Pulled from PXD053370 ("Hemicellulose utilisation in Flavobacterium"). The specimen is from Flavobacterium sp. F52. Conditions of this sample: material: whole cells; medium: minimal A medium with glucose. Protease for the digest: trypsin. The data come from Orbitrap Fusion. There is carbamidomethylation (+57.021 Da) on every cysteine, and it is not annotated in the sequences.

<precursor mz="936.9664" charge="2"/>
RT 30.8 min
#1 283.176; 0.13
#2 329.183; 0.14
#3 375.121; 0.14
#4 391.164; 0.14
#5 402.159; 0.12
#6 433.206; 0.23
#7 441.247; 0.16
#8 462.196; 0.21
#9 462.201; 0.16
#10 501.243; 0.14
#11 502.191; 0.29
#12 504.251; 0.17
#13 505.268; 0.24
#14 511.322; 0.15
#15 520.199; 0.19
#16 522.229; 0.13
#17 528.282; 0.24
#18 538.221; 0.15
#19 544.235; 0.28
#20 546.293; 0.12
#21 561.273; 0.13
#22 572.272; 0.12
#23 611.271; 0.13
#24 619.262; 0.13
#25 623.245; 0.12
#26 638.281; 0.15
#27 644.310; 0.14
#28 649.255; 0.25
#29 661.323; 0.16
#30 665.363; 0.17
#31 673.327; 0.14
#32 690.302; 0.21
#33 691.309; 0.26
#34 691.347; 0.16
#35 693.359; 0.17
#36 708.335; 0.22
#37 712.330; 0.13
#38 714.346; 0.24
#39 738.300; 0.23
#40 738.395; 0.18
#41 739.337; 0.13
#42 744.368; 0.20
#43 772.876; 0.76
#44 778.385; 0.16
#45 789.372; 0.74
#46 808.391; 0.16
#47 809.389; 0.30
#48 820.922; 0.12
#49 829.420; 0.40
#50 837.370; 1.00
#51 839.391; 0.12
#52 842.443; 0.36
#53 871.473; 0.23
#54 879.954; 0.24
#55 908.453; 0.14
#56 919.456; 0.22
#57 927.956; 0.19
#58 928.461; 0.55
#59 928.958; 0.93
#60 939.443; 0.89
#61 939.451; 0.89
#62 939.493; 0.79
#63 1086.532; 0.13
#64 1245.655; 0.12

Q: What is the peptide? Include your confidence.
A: NTIGNETSTIKDASFFK (fairly high, 90%); else NTIGNETSTIKDSAFFK (very low, 10%)
More than one peptide fits the precursor and some of the fragments.

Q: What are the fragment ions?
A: 441.247 = y3, 528.282 = y4, 714.346 = y6, 842.443 = y7, 744.368 = y13²⁺, 772.876 = y14²⁺, 829.420 = y15²⁺, 879.954 = y16²⁺, 329.183 = b3, 673.327 = b13²⁺, 820.922 = y15-NH3²⁺, 611.271 = b6-H2O, 712.330 = b7-H2O, 708.335 = b14-NH3²⁺, 927.956 = parent-H2O²⁺, 928.461 = parent-NH3²⁺, 402.159 = int GNET, 928.958 = parent-NH3²⁺ iso1

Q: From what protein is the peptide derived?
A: Phosphoribosylformylglycinamidine synthase (purL, A0A444W5F8, Flavobacterium anhuiense), residues 790 to 806.

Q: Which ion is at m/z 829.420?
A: The peak at m/z 829.420 is the ion y15²⁺, which here means the last 15 residues (IGNETSTIKDASFFK), charge 2+.

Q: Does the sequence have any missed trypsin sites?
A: The enzyme failed to cut after K11, giving a count of 1.